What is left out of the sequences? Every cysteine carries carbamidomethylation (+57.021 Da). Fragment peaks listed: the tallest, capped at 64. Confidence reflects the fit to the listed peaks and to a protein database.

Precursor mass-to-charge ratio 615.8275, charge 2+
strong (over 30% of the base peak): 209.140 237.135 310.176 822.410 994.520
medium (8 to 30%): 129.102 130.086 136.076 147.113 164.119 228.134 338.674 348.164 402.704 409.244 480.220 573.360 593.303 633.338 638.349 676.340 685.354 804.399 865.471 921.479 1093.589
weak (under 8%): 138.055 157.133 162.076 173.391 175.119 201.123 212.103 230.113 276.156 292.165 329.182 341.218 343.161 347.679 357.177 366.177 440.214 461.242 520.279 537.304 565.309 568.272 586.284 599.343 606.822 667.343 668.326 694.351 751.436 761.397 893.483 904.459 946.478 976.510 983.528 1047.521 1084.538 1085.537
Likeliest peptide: HVNEFKSIEK, 0.65; HVENFKSIEK, 0.30
These differ by one swap of neighbours.
Labelled peaks, assuming the first:
| m/z | ion |
|---|---|
| 209.14 | a2+ |
| 237.14 | b2+ |
| 994.52 | y8+ |
| 1093.59 | y9+ |
| 147.11 | y1+ |
| 129.10 | y1-H2O+ |
| 130.09 | y1-NH3+ |
| 480.22 | b4+ |
| 976.51 | y8-H2O+ |
| 606.82 | p-H2O++ |
| 276.16 | y2+ |
| 1085.54 | b9+ isotope |
| 1084.54 | b9+ |
| 201.12 | int SI |
| 343.16 | int VNE |
| 751.44 | y6+ |

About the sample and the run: Conditions of this sample: organism: human gut microbiota; material: fecal microbes (stool). The protease used was trypsin. Mass spectrometer: Orbitrap Fusion. Fragmentation method: HCD.